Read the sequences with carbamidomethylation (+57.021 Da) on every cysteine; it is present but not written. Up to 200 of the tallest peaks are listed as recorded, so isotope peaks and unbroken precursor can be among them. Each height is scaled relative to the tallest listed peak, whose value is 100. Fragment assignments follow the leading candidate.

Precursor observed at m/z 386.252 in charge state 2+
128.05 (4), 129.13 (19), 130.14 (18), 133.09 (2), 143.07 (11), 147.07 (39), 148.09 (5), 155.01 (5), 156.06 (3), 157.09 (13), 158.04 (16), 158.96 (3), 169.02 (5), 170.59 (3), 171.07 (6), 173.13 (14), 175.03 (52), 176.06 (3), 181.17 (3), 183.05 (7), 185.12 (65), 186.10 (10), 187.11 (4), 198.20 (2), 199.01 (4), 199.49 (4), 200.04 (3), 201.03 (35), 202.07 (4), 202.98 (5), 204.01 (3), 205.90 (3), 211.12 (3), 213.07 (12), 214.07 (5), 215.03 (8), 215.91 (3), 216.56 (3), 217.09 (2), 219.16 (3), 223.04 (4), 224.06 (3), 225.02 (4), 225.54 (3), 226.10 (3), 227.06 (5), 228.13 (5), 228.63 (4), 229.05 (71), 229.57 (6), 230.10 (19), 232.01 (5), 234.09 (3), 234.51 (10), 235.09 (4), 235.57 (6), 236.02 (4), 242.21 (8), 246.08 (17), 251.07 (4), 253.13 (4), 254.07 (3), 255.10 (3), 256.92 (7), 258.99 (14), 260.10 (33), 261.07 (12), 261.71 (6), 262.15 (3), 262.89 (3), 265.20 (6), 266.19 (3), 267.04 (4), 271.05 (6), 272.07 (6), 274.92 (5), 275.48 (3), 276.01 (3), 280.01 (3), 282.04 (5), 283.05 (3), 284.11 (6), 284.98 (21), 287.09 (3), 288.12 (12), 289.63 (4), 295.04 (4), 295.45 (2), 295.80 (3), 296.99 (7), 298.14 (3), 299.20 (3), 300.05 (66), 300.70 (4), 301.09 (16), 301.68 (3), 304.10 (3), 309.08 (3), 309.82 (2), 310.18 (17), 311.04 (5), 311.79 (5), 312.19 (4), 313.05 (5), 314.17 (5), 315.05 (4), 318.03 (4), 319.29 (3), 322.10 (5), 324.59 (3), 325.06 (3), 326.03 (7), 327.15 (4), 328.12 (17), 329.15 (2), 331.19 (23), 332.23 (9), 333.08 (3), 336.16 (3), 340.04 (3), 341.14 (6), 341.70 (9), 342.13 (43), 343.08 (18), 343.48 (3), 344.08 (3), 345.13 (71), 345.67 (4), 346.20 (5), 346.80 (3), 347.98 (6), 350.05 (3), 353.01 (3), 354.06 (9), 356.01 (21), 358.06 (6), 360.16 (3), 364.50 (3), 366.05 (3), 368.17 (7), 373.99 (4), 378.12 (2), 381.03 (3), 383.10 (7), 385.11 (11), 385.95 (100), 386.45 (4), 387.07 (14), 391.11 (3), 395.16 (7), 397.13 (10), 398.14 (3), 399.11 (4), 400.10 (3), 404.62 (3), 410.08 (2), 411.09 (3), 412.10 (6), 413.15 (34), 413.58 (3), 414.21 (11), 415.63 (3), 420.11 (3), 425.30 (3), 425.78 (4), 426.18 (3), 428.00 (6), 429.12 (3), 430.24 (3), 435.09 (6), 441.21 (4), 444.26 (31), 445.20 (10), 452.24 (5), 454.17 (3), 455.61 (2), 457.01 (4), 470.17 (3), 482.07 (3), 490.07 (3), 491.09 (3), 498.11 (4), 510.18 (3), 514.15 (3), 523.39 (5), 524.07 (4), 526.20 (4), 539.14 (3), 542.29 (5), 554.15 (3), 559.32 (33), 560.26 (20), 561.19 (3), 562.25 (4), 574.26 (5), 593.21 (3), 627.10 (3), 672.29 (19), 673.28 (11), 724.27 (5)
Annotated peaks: {"300.05": "a3", "185.12": "a2", "147.07": "y1", "559.32": "y5", "260.10": "y2", "444.26": "y4", "331.19": "y3", "672.29": "y6", "328.12": "b3", "310.18": "b3-H2O", "213.07": "b2", "673.28": "y6 iso1", "445.20": "y4 iso1", "441.21": "b4"}
Best candidate: VLDLAIK
How sure: highly likely
Alternative assignments: VIDIAIK - less likely
Modifications: none
Chemical formula: C36H66N8O10
Monoisotopic mass: 770.4902 Da
Explained intensity: 22%
Backbone bonds with an ion: 6 of 6
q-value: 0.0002
Measured neutral mass: 770.489 Da
Order not fixed by the main ion series: none

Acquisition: This one is from Trichodesmium erythraeum IMS101. The sample: strain: IMS101. Digested with trypsin. The mass spectrometer was Orbitrap Fusion. Expect fragment mass errors of up to 0.5 m/z.